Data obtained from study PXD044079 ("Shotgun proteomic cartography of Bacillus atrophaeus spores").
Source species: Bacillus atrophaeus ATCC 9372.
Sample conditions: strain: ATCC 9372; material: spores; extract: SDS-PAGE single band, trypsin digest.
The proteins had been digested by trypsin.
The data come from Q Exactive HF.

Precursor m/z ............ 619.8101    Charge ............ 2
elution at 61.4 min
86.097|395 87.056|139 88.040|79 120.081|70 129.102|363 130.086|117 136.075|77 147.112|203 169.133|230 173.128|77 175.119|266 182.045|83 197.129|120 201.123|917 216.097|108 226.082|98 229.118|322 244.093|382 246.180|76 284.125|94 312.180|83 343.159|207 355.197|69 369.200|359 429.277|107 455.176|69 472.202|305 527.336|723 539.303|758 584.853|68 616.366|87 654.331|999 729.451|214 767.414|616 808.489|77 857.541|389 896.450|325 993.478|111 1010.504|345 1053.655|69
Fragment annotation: immonium L/I 86.097, immonium N 87.056, a1 88.040, y1 175.119, a2 201.123, internal NE-CO 216.097, internal NE-H2O 226.082, b2 229.118, internal NE 244.093, y2 312.180, b3 343.159, y3 369.200, b4-NH3 455.176, b4 472.202, y5 539.303, y6 654.331, y7 767.414, y8 896.450, y9-NH3 993.478, y9 1010.504
Putative peptide: DLNEIDGIGHR
Confidence in the match: 0.99
Elemental formula: C51H83N17O19 | Theoretical neutral mass: 1237.6051 Da | Share of listed intensity explained: 68% | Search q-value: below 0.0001
Probable co-eluting peptide: ADPVKIEQIVK [z=2] - y1 147.112, y2 246.180, b3 284.125, y5 616.366, y6 729.451, y7 857.541